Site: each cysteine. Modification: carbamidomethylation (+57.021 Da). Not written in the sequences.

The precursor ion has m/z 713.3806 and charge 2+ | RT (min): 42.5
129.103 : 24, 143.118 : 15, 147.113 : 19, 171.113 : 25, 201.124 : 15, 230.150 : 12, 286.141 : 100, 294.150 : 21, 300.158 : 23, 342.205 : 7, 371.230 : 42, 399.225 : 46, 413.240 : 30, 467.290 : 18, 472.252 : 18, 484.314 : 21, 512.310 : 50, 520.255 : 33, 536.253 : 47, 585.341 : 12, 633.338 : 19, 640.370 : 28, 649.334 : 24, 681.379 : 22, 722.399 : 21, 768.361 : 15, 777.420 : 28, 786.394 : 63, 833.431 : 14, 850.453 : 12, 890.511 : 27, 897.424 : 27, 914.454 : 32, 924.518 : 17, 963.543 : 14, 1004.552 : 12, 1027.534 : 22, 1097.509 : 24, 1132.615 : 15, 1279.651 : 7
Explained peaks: y1 (147.113), y2 (294.150), y4 (536.253), y5 (649.334), y6 (786.394), y7 (914.454), y8 (1027.534), b2 (171.113), b3 (286.141), b4 (399.225), b5 (512.310), b6 (640.370), b8 (890.511), b9 (1004.552), b10 (1132.615), b11 (1279.651), y1-H2O (129.103), y2-CH4SO (230.150), y4-CH4SO (472.252), y5-CH4SO (585.341), y6-CH4SO (722.399), y7-CH4SO (850.453), y7-NH3 (897.424), y8-CH4SO (963.543), a2 (143.118), a4 (371.230), a5 (484.314), p-CH4SO²⁺ (681.379), int ADL (300.158), int DLL (342.205), int ADLL (413.240)
Top hit: VADLLQHINQM(+15.99)K
Confidence: 99%
Modifications: oxidation on M11
Elemental formula: C61H104N18O19S
Precursor error: +1.4 ppm
Backbone bonds with an ion: 10 of 11
Source protein: Receptor-type tyrosine-protein phosphatase U (PTPRU, Q92729)
Protein positions: 876-887
Observed mass: 1424.747 Da
Order taken from the database: V1-A2

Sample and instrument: Taxonomy: Homo sapiens. Peptides were generated by digestion with trypsin. Fragmented by HCD.